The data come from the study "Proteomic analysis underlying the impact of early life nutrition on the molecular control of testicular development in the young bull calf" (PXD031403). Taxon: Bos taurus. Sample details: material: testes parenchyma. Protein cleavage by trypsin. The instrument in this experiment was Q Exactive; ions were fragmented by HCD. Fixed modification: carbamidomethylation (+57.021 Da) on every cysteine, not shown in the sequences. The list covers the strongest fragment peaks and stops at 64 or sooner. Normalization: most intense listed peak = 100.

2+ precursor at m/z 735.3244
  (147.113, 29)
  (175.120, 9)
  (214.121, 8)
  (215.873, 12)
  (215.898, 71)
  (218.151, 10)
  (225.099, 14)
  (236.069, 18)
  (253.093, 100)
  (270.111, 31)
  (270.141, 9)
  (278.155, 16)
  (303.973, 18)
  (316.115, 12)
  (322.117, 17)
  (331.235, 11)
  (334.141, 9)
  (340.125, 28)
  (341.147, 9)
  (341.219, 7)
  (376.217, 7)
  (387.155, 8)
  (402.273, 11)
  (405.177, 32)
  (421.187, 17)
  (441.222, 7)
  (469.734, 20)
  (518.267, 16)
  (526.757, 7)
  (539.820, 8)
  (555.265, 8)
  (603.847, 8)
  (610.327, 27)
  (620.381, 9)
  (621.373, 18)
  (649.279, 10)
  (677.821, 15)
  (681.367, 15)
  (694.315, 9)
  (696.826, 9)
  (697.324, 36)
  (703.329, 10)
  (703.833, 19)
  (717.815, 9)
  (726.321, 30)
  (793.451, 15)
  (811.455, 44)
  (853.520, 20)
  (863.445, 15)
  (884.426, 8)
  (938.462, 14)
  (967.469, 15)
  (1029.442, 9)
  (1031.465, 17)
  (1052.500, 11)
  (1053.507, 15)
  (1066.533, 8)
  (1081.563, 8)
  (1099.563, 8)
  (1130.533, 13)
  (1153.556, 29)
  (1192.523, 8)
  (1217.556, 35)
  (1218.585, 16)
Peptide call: DHSVM[Oxidation]ESLNYMK - 99%
Precursor mass error: +1.1 ppm; Bond coverage: 9 of 11; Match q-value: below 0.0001; Order not shown by the fragments: E6-L8
Interpreted peaks: {"y1": 147.113, "a2": 225.099, "b2": 253.093, "y2": 278.155, "b3-H2O": 322.117, "b3": 340.125, "b4-H2O": 421.187, "y3": 441.222, "y4": 555.265, "y11 2+": 677.821, "prec-CH4SO 2+": 703.329, "prec-H2O 2+": 726.321, "y7": 884.426, "y8-CH4SO": 967.469, "b9": 1029.442, "y8": 1031.465, "y9-CH4SO": 1066.533, "y9": 1130.533, "b10": 1192.523, "y10": 1217.556}